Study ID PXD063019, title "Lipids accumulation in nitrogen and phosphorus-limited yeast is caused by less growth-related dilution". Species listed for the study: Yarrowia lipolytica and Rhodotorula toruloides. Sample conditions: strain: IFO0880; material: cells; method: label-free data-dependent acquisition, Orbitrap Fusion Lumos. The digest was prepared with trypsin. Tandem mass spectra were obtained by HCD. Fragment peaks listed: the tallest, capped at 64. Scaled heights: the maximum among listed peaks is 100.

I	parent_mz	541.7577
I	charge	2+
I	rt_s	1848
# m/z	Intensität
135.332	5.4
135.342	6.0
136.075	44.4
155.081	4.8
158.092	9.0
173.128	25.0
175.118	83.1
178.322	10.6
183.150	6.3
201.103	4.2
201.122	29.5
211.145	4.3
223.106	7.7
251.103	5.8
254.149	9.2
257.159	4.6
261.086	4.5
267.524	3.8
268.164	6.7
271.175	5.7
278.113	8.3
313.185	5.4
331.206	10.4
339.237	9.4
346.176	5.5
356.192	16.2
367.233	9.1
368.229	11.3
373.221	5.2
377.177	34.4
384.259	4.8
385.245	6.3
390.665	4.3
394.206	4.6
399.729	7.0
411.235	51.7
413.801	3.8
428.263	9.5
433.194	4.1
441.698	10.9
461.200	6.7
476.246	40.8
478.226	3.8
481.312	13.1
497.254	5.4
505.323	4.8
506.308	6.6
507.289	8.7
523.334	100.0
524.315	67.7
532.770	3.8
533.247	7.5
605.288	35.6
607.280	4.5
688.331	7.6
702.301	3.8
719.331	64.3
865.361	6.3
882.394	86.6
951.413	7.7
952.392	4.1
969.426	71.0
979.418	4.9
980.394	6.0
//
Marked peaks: imm(Y) (136.075); y1-NH3 (158.092); a2 (173.128); y1 (175.118); b2 (201.122); int SY-CO (223.106); int SY (251.103); int YN (278.113); b3-H2O (346.176); y3 (377.177); y7 2+ (441.698); b4-NH3 (461.200); y4 (476.246); b4 (478.226); precursor-NH3 2+ (533.247); y5 (605.288); b6-H2O (688.331); y6-NH3 (702.301); y6 (719.331); y7-NH3 (865.361); y7 (882.394); y8-H2O (951.413); y8-NH3 (952.392); y8 (969.426)
First choice: LSYNEVSDR, 0.99
PTMs: none | Calculated monoisotopic mass: 1081.5040 Da